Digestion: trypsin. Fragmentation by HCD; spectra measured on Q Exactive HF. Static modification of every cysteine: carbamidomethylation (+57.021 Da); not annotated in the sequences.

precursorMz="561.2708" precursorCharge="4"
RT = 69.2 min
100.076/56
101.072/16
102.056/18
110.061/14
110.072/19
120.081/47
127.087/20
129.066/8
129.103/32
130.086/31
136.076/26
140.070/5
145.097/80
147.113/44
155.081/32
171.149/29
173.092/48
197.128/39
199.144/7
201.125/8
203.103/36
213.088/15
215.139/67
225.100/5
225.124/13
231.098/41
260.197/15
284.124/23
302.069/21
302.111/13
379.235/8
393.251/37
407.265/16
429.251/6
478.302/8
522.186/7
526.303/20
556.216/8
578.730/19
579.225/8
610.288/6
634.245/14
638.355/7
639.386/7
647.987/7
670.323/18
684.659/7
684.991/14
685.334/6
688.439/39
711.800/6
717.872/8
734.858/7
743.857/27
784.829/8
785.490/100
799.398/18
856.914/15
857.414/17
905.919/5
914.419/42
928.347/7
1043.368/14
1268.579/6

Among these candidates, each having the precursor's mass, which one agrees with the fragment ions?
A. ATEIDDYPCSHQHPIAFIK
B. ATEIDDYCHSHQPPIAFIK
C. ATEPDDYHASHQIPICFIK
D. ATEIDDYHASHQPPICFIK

B fits best.

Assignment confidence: 99%
Assignments: 101.072 (imm Q); 102.056 (imm E); 110.072 (imm H); 120.081 (imm F); 129.103 (y1-H2O); 130.086 (y1-NH3); 136.076 (imm Y); 145.097 (a2); 147.113 (y1); 155.081 (b2-H2O); 173.092 (b2); 203.103 (int(TE-CO)); 213.088 (int(TE-H2O)); 225.100 (int(HS)); 231.098 (int(TE)); 260.197 (y2); 284.124 (b3-H2O); 379.235 (int(PPIA)); 393.251 (y7^2); 407.265 (y3); 429.251 (int(PIAF)); 478.302 (y4); 522.186 (int(CHSH)); 526.303 (int(PPIAF)); 639.386 (int(PPIAFI)); 688.439 (y6); 717.872 (y12^2); 785.490 (y7); 799.398 (y13^2); 856.914 (y14^2); 857.414 (y14^2 13C); 905.919 (y15-NH3^2); 914.419 (y15^2)